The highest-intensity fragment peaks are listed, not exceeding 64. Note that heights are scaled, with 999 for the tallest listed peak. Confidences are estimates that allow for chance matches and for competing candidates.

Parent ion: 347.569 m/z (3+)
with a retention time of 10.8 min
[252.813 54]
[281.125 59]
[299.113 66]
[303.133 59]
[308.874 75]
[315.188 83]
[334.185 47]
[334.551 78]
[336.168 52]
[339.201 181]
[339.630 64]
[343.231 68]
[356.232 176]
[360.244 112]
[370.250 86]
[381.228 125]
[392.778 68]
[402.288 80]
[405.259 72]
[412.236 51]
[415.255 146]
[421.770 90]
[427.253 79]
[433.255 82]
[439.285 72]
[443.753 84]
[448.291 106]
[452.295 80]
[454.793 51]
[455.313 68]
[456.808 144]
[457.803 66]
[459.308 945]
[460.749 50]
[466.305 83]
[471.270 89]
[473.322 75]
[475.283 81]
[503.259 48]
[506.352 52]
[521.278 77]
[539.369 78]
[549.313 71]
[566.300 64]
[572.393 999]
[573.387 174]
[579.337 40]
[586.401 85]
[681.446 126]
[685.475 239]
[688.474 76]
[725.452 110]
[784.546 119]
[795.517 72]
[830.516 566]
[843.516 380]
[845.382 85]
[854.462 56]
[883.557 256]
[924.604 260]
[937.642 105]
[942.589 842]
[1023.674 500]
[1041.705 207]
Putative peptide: KQVLLGRKV
Probability: 99%
Modifications: none
Molecular formula: C47H89N15O11
Calculated monoisotopic mass: 1039.6866 Da
Intensity explained: 35%
Backbone bonds with an ion: 7 of 8
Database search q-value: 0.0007
Source protein: Large ribosomal subunit protein uL13 (RPL13A, P40429)
Residues: 25-33
Order taken from the database: K8-V9
Fragment matches:
| m/z | ion |
|---|---|
| 402.288 | y3 |
| 459.308 | y4 |
| 572.393 | y5 |
| 685.475 | y6 |
| 784.546 | y7 |
| 392.778 | y7^2+ |
| 456.808 | y8^2+ |
| 356.232 | b3 |
| 795.517 | b7 |
| 448.291 | y8-NH3^2+ |
| 339.201 | b3-NH3 |
| 452.295 | b4-NH3 |
| 455.313 | int. LGRK |
| 573.387 | y5 isotope |

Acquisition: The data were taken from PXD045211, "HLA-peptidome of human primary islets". The sample was sourced from Homo sapiens. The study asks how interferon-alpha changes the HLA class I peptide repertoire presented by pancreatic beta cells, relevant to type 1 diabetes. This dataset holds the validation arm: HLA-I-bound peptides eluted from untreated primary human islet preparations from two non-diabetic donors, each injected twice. The workflow contained no protease digestion step. Spectrometer: timsTOF SCP.